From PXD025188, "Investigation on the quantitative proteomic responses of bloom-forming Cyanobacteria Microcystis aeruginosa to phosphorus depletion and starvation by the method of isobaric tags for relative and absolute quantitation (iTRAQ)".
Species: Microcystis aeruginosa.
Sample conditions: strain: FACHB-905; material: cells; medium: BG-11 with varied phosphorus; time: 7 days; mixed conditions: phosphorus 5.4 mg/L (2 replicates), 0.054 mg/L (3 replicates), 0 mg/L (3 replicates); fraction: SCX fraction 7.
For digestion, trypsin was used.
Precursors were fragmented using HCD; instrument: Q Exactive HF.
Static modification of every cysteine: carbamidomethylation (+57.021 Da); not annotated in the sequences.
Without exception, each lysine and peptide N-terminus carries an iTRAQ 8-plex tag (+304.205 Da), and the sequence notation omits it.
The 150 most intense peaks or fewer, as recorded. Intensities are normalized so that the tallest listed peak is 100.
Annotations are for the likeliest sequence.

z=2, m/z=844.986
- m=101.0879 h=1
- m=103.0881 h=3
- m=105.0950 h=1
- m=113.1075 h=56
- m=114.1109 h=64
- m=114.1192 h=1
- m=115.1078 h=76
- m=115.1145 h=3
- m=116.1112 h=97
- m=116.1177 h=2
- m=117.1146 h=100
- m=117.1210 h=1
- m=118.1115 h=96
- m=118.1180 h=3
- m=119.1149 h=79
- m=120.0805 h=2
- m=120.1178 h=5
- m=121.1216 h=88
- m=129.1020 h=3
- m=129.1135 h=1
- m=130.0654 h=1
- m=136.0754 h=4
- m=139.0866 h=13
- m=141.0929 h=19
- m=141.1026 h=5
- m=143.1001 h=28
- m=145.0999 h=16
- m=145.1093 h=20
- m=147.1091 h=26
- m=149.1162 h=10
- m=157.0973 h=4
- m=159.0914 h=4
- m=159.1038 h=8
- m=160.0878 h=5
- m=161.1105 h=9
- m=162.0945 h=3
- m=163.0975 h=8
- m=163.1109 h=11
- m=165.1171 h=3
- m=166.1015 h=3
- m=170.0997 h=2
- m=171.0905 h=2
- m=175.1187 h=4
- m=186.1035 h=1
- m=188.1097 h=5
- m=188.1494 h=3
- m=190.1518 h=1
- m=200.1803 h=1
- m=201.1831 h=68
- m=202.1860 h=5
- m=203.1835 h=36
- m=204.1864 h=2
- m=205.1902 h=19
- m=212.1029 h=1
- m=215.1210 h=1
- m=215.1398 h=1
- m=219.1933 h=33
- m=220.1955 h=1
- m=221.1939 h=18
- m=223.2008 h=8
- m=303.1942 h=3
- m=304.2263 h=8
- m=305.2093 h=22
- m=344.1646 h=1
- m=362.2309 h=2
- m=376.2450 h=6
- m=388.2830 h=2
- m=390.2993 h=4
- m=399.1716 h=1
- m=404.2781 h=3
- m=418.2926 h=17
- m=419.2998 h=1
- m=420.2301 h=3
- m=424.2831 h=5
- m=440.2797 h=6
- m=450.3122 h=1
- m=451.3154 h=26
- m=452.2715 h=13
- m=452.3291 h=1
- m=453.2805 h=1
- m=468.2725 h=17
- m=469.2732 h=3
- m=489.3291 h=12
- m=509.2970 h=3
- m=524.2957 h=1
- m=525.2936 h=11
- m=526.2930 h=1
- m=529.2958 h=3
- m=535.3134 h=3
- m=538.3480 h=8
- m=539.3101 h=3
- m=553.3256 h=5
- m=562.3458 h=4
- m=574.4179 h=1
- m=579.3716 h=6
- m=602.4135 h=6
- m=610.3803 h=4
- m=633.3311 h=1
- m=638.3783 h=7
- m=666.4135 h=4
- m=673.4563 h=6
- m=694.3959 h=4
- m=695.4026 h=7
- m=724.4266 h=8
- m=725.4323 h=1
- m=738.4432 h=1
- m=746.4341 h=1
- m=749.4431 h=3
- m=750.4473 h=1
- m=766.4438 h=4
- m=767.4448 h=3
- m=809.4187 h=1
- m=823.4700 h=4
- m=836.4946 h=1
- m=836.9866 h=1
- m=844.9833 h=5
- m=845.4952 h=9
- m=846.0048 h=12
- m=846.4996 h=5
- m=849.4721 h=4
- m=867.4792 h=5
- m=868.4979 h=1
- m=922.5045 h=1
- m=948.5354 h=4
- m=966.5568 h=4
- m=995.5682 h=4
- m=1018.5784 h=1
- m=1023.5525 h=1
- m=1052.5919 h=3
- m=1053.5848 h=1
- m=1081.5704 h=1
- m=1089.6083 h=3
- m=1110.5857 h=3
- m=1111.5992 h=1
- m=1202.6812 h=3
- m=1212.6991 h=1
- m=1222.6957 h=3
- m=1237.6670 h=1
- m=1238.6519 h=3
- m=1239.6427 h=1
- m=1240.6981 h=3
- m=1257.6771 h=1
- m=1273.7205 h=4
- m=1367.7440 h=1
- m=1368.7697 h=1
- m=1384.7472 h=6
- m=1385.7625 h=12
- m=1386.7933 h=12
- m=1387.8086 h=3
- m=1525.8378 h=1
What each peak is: y(1) 451.3154, y(2) 579.3716, y(3) 694.3959, y(4) 809.4187, y(5) 922.5045, y(6) 1023.5525, y(8) 1237.6670, b(1) 452.2715, b(2) 553.3256, b(3) 666.4135, b(6) 995.5682, b(7) 1110.5857, b(8) 1238.6519, y(2)-NH3 562.3458, b(2)-H2O 535.3134, b(4)-H2O 749.4431, a(1) 424.2831, precursor++ 844.9833, intact tag 305.2093, reporter 113.1075, reporter 114.1109, reporter 114.1192, reporter 115.1078, reporter 115.1145, reporter 116.1112, reporter 116.1177, reporter 117.1146, reporter 117.1210, reporter 118.1115, reporter 118.1180, reporter 119.1149, reporter 120.1178, reporter 121.1216, b(4)-H2O iso1 750.4473
Putative peptide: FTLTLDDQK - 90%
Modifications: only the fixed ones
Chemical formula: C62[13C]14H125N17[15N]2O23
Calculated mass: 1687.9606 Da
From protein: Collagen-like protein (MAE_28060, B0JJI6)
Protein positions: 301-309
Species: Microcystis aeruginosa
Order not shown by the fragments: none